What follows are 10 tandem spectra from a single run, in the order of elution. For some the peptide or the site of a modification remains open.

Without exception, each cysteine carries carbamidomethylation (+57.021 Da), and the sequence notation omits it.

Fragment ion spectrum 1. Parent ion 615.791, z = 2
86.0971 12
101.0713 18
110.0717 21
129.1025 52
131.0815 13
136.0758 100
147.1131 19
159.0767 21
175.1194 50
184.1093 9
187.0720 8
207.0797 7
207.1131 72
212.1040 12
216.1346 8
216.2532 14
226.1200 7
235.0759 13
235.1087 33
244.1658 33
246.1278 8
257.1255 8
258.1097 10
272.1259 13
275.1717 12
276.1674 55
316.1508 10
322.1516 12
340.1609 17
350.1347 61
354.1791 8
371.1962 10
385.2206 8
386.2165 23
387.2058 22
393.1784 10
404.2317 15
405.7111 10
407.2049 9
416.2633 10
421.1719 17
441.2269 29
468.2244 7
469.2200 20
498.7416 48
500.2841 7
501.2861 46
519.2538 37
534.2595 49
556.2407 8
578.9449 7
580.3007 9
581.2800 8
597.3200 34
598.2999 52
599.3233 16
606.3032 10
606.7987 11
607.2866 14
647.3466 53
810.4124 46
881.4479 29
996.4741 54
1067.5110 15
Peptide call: YADAYKNETR
Confidence: 0.99
Ion assignments: {"136.08": "imm(Y)", "207.11": "a2", "350.13": "b3", "276.17": "y2", "996.47": "y8", "647.35": "y5", "175.12": "y1", "534.26": "y9 2+", "498.74": "y8 2+", "810.41": "y6", "519.25": "y4", "235.11": "b2", "881.45": "y7", "441.23": "y7 2+", "159.08": "int(AD-CO)", "421.17": "b4", "1067.51": "y9", "258.11": "int(ADA)", "393.18": "a4", "405.71": "y6 2+", "187.07": "int(AD)"}

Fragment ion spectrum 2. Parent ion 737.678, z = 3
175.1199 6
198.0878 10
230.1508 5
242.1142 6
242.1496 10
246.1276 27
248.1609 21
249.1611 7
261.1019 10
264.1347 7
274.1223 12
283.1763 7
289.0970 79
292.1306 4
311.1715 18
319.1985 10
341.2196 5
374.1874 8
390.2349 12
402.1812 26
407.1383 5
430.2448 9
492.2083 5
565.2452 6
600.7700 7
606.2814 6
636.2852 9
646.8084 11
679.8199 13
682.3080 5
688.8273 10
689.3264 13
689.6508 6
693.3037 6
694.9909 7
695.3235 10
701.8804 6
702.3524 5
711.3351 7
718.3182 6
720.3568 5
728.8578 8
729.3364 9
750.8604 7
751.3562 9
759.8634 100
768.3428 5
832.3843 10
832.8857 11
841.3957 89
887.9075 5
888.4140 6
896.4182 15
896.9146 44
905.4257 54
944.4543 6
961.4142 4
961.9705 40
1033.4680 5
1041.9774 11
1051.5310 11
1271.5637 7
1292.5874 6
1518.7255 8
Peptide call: GACLQYPEHTRESYEAATK
Confidence: 0.99
Ion assignments: {"759.86": "y13 2+", "841.40": "y14 2+", "289.10": "b3", "905.43": "y15 2+", "896.91": "y15-NH3 2+", "961.97": "y16 2+", "246.13": "int(CL-CO)", "402.18": "b4", "248.16": "y2", "896.42": "y15-H2O 2+", "390.23": "y4", "274.12": "int(CL)", "832.89": "y14-NH3 2+", "1041.98": "y17 2+", "261.10": "a3", "695.32": "y17 3+ M+1", "832.38": "y14-H2O 2+", "242.15": "int(LQ)", "319.20": "y3", "751.36": "y7-H2O", "1518.73": "y13", "374.19": "a4", "750.86": "y13-H2O 2+", "264.13": "int(QY-CO)", "694.99": "y17 3+", "711.34": "y12 2+", "565.25": "int(CLQY)", "693.30": "b6", "230.15": "y2-H2O", "1033.47": "y17-NH3 2+", "292.13": "int(QY)"}

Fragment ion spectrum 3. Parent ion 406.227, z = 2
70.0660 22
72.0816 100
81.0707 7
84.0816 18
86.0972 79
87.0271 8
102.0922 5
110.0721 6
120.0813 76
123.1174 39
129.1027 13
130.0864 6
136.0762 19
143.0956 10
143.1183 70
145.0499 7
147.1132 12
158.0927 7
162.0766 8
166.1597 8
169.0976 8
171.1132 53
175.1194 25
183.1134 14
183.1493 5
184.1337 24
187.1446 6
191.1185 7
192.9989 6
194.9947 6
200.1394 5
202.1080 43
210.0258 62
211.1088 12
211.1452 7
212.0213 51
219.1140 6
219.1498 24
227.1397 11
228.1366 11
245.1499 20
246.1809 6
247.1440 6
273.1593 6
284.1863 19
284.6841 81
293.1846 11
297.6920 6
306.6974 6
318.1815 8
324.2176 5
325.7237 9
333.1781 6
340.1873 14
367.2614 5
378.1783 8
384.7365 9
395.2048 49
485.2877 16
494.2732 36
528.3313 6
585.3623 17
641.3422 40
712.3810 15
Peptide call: VAFVGYR
Confidence: 0.99
Ion assignments: {"72.08": "imm(V)", "120.08": "imm(F)", "143.12": "a2", "171.11": "b2", "395.20": "y3", "641.34": "y5", "494.27": "y4", "175.12": "y1", "136.08": "imm(Y)", "712.38": "y6", "318.18": "b3", "378.18": "y3-NH3", "158.09": "y1-NH3"}

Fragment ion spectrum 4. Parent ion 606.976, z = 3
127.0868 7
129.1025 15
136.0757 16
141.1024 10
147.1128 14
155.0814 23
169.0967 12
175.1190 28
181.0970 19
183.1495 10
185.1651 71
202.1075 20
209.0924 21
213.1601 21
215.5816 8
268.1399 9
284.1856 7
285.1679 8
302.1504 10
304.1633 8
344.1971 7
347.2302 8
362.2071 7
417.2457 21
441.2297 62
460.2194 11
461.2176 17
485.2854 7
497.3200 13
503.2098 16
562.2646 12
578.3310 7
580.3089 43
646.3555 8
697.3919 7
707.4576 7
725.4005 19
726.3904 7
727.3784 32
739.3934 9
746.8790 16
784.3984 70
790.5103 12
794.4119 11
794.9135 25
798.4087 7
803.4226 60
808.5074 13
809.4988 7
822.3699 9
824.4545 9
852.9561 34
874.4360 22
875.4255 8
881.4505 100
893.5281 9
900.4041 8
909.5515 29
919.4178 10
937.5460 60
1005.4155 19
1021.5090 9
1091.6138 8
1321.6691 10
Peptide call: APASPFGGLFGGNGGGAEKK
Confidence: 0.90
Ion assignments: {"874.44": "y10", "746.88": "y16 2+", "129.10": "y1-H2O", "147.11": "y1", "169.10": "b2", "141.10": "a2", "1021.51": "y11", "646.36": "y7", "798.41": "b9"}

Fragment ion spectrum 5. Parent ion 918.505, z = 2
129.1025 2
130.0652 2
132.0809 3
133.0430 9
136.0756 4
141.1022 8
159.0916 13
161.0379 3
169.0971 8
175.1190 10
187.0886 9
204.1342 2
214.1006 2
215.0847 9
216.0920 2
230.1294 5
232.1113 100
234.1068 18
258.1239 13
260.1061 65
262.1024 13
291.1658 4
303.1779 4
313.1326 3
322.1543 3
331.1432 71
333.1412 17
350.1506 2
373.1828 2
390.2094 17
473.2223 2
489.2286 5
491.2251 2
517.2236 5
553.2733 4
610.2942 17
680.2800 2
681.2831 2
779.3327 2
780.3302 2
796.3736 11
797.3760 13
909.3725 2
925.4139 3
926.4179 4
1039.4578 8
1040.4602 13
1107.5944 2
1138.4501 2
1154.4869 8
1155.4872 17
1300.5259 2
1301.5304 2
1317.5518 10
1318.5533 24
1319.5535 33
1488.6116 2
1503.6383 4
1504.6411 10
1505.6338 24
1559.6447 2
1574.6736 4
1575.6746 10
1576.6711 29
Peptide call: GPQEPVRPFVPDLLSGK
Confidence: 0.60
Runners-up: AIVASSSRPHRQRSQR (0.05)
Another sequence also explains some of the peaks.
Ion assignments under the best match: {"291.17": "y3", "491.23": "b5-H2O", "129.10": "y1-H2O", "204.13": "y2", "1107.59": "b10"}
Likely interfering peptide: CVAWYDNEWGYSQR, 2+, precursor 917.39. Ions: y1 175.12, b2 260.11, y2 303.18, b3 331.14, y3 390.21, b4 517.22, y4 553.27, y5 610.29, y6 796.37, y7 925.41, y8 1039.46, y9 1154.49, y10 1317.55, y11 1503.64, y12 1574.67

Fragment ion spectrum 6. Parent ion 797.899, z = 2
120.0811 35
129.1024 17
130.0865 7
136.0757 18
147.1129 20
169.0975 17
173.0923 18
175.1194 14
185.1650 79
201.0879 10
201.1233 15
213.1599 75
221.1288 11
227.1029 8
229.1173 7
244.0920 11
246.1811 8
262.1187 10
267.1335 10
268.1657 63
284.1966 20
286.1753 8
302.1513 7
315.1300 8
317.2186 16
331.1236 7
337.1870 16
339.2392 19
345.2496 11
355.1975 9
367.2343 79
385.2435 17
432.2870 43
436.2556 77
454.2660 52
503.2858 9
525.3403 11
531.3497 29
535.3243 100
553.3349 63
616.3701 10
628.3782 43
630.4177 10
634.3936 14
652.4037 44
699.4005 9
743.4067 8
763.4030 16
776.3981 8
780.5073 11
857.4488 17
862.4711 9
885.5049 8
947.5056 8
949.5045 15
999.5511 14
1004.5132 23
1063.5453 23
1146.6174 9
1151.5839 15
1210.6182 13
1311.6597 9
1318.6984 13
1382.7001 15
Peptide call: LSNEFFNDPATALR
Confidence: 0.90
Ion assignments: {"628.38": "y6", "120.08": "imm(F)", "1004.51": "y9", "857.45": "y8", "1151.58": "y10", "201.12": "b2", "175.12": "y1", "743.41": "y7"}
Likely interfering peptide: IVATFNSVM(+15.99)LADGLK, 2+, precursor 797.93. Ions: y1 147.11, b2 213.16, b3 284.20, y3 317.22, b4 385.24, y5 503.29, y6 616.37, y7 763.40, y8 862.47, y9 949.50, y10 1063.55, y11 1210.62, y12 1311.66, y13 1382.70

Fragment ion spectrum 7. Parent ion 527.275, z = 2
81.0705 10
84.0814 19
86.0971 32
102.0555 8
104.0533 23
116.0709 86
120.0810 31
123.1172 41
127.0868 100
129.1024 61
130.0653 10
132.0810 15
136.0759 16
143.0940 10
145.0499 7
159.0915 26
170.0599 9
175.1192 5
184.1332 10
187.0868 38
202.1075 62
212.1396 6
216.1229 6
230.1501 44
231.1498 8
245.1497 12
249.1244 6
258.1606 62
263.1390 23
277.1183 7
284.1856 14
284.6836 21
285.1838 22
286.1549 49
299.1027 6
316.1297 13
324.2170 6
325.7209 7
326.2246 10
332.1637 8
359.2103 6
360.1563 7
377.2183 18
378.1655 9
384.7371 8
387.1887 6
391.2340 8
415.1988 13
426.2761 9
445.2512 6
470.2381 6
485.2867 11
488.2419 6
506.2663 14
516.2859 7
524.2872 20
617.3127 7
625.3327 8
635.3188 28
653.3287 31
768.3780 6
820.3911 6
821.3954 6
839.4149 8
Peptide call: VWEFTKFP
Confidence: 0.95
Ion assignments: {"116.07": "y1", "258.16": "a2", "286.15": "b2", "120.08": "imm(F)", "159.09": "imm(W)", "263.14": "y2", "524.29": "int(FTKF)", "84.08": "imm(K-NH3)", "377.22": "int(FTK)", "415.20": "b3", "378.17": "int(EFT)", "391.23": "y3", "102.06": "imm(E)", "360.16": "int(EFT-H2O)", "359.21": "int(FTK-H2O)"}

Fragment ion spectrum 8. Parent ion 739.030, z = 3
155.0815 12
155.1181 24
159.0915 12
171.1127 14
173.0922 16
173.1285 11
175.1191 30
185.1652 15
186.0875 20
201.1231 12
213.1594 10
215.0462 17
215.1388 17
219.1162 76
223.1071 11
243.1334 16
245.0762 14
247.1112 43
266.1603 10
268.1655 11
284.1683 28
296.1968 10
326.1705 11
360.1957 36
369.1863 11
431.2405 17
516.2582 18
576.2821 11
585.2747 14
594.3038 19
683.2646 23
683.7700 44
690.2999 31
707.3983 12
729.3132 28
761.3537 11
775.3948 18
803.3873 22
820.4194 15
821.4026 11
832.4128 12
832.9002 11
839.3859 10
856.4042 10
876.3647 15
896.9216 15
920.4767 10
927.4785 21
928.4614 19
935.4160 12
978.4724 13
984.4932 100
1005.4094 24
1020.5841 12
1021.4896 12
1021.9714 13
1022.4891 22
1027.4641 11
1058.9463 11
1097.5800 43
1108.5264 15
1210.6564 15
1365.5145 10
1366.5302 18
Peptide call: M(+15.99)VLSGEGADELLGGYLYFHK
Confidence: 0.99
Ion assignments: {"984.49": "y8", "219.12": "a2", "1097.58": "y9", "247.11": "b2", "360.20": "b3", "690.30": "b7", "284.17": "y2", "1005.41": "b10", "927.48": "y7", "594.30": "y4", "928.46": "y17 2+", "431.24": "y3", "215.14": "int(EL-CO)", "243.13": "int(EL)", "1210.66": "y10", "185.17": "int(VL-CO)", "876.36": "b9", "171.11": "int(LG)", "245.08": "int(DE)", "201.12": "int(LS)", "707.40": "y5", "761.35": "b8", "173.13": "int(LS-CO)", "856.40": "y15 2+", "296.20": "b3-CH4SO", "213.16": "int(VL)", "266.16": "y2-H2O"}

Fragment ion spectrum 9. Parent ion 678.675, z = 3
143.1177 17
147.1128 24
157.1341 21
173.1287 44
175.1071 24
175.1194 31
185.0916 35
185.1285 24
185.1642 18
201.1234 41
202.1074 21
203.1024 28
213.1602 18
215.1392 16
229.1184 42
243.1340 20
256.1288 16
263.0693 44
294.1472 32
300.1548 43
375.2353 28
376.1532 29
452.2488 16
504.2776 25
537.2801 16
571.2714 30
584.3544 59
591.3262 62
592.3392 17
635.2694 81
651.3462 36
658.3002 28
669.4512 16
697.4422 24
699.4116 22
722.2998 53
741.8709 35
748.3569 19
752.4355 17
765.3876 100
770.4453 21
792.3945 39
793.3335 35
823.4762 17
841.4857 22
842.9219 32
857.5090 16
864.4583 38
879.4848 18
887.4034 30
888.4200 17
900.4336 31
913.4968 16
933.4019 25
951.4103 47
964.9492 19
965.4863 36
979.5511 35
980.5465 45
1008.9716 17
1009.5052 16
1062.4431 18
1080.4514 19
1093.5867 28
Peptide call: TTAGALLAAALEGTASPEDM(+15.99)K
Confidence: 0.99
Ion assignments: {"635.27": "y5", "722.30": "y6", "951.41": "y9", "300.15": "int(LEG)", "185.09": "b2-H2O", "793.33": "y7", "294.15": "y2", "571.27": "y5-CH4SO", "203.10": "b2", "658.30": "y6-CH4SO", "933.40": "y9-H2O", "147.11": "y1", "175.11": "a2", "699.41": "b8", "841.49": "b10", "770.45": "b9", "1080.45": "y10", "1062.44": "y10-H2O", "823.48": "b10-H2O", "752.44": "b9-H2O", "256.13": "b3-H2O"}

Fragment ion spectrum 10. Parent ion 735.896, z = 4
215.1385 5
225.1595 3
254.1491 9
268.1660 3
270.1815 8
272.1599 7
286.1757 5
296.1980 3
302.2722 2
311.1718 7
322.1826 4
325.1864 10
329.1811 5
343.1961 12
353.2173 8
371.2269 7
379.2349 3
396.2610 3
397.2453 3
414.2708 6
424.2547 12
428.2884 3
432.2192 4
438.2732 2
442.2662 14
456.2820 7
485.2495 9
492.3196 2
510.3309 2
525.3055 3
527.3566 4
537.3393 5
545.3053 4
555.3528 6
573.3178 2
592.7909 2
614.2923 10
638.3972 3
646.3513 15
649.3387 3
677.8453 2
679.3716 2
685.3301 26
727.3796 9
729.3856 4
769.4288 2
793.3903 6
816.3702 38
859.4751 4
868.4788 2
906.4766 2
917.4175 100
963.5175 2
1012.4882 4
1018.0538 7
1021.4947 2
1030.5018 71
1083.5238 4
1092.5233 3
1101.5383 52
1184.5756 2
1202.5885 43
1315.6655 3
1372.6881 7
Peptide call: VPVINALSDLHHPLQTLADLM(+15.99)TIQER
Confidence: 0.90
Ion assignments: {"646.35": "y5", "1018.05": "b19 2+", "793.39": "y6", "432.22": "y3", "545.31": "y4", "859.48": "b16-H2O 2+", "729.39": "y6-CH4SO", "296.20": "b3", "1092.52": "y9", "868.48": "b16 2+", "1021.49": "y8", "906.48": "y7"}

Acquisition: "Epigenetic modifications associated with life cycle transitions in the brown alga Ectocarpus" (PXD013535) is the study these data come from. The sample material stems from Ectocarpus siliculosus. Histones acid-extracted from isolated nuclei, TCA-precipitated, separated on 14% SDS-PAGE; bands excised and digested with trypsin/LysC (or chymotrypsin, ArgC, elastase); nanoLC-MS/MS on Q Exactive HF-X or TripleTOF 6600, Mascot search. Sample details: strain: Ec32; material: histones from isolated nuclei; extract: acid-extracted histones, SDS-PAGE gel band, protease digest. The proteins were cleaved with trypsin. Recorded with HCD fragmentation (instrument: Q Exactive HF-X).